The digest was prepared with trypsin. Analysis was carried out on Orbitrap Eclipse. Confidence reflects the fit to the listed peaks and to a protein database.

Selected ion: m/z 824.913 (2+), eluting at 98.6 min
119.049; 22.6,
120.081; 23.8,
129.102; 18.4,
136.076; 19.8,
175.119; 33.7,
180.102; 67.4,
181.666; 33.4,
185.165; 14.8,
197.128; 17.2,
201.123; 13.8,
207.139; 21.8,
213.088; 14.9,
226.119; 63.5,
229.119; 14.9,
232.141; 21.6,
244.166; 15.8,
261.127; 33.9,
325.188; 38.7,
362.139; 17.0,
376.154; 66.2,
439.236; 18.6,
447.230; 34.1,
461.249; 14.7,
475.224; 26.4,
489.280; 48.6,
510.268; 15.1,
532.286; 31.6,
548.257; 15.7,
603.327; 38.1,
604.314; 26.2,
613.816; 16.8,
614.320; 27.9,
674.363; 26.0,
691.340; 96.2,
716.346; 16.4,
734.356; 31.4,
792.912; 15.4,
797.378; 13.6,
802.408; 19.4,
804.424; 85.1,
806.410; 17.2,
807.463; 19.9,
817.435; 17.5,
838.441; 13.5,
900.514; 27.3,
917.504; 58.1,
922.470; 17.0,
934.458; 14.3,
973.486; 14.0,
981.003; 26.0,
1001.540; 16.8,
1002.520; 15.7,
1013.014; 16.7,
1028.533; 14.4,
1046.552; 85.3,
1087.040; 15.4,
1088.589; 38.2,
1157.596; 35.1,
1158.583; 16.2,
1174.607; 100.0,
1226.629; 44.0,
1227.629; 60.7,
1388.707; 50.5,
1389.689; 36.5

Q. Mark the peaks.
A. y1 175.119 | b2-CH4SO 197.128 | y2 232.141 | b2 261.127 | int. M(ox)DV 362.139 | b3 376.154 | a4 447.230 | b4 475.224 | y5 489.280 | y7 691.340 | prec-CH4SO 2+ 792.912 | y8 804.424 | y9 917.504 | y10-H2O 1028.533 | y10 1046.552 | y11 1174.607 | y13 1388.707

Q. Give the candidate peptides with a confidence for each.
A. LM(ox)DVQELLSDSGIGR
Est. probability: 0.99
Further peaks fit a co-eluting peptide: VLQTVALPQVNAVPQQGHSVPPVMQAAAAASGR, 4+, precursor 823.95. Ions: y5 461.249 | y6 532.286 | y7 603.327 | y8 674.363 | y13 1226.629